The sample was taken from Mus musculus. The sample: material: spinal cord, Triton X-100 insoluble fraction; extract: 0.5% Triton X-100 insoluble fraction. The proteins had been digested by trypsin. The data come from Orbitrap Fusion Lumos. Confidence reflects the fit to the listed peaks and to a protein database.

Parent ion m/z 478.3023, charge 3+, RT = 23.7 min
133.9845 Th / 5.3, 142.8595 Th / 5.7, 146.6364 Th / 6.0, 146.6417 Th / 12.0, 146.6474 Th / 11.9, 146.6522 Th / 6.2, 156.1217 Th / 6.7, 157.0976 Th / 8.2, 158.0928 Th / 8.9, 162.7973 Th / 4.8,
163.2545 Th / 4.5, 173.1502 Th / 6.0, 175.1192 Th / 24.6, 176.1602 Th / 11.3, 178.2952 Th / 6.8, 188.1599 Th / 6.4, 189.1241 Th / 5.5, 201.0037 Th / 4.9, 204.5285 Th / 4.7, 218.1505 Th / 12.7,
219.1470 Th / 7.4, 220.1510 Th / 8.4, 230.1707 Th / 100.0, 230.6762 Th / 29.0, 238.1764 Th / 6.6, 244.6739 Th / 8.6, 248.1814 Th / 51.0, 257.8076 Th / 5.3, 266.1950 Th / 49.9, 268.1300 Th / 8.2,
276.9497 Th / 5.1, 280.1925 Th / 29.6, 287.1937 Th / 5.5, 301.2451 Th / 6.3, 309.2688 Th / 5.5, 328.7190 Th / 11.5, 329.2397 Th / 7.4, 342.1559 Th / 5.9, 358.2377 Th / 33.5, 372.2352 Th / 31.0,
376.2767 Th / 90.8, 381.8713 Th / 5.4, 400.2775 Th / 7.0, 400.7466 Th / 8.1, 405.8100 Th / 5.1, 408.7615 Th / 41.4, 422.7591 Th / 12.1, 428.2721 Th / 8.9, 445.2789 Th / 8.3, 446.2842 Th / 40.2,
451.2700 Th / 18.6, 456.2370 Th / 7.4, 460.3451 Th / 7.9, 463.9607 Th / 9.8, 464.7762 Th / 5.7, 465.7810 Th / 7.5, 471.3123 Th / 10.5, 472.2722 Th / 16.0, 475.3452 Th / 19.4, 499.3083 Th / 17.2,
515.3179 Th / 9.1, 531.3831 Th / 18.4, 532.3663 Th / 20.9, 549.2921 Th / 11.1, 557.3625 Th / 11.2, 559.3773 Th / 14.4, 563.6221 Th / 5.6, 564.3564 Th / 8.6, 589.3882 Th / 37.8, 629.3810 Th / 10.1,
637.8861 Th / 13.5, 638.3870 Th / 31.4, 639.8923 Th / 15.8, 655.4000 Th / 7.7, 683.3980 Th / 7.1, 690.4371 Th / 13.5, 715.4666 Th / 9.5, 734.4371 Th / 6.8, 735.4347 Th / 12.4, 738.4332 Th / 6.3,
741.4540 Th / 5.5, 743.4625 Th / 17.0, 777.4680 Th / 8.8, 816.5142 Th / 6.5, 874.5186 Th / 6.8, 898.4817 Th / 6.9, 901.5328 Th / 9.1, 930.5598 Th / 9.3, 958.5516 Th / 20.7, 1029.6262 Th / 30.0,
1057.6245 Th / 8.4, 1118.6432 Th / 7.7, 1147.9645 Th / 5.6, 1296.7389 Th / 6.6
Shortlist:
1. (tmt)-SILFPNGVK(tmt) - 0.75
Precursor neutral mass: 1431.885 Da
Peaks accounted for: 376.2767 = y1 | 475.3452 = y2 | 238.1764 = y2^2 | 532.3663 = y3 | 743.4625 = y5 | 372.2352 = y5^2 | 690.4371 = b4 | 901.5328 = b6 | 958.5516 = b7 | 1057.6245 = b8 | 629.3810 = y4-NH3 | 930.5598 = a7 | 1029.6262 = a8 | 230.1707 = cleaved tag